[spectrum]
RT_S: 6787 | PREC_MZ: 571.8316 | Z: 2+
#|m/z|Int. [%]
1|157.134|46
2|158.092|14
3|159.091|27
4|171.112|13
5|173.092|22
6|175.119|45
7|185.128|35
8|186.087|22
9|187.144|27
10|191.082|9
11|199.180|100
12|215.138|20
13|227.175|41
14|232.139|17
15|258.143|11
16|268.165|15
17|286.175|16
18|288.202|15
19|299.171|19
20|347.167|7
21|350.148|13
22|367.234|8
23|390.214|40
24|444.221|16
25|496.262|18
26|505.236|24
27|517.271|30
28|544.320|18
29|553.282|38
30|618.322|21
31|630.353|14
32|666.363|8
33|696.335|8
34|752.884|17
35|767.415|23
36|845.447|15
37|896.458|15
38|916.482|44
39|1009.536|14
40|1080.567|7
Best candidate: LLANIIDGWK
Estimated probability: 99%
Close rivals: n/a
PTMs: none; Elemental formula: C54H87N13O14; Error: -0.8 ppm; Backbone bonds with an ion: 5 of 9; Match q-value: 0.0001; Protein match: DNA 3'-5' helicase (SPO1174, Q5LU84); Residues: 163-172; Residues the ladder does not order: N4-I5, G8-K10
Fragment assignments: immonium W at 159.091, a(2) at 199.180, b(2) at 227.175, internal LAN at 299.171, y(3) at 390.214, y(4) at 505.236, y(5) at 618.322, y(7) at 845.447, y(8) at 916.482
Further peaks fit a co-eluting peptide: ALTALYALETLGPSHR [z=3] - y(1) at 175.119, b(2) at 185.128, b(3) at 286.175, y(4) at 496.262, y(5) at 553.282, y(6) at 666.363, y(7) at 767.415, y(8) at 896.458, y(9) at 1009.536, y(10) at 1080.567

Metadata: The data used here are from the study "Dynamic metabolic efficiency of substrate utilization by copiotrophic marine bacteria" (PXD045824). The study covers Alteromonas macleodii and Ruegeria pomeroyi DSS-3. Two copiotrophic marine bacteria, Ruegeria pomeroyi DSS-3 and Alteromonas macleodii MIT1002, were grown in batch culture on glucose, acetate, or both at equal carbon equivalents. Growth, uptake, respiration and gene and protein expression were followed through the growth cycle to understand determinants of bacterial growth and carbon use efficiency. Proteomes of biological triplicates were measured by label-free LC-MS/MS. Experimental condition: strain: DSS-3; material: cells; medium: acetate. Cleavage enzyme: trypsin. Data acquired on Orbitrap Fusion.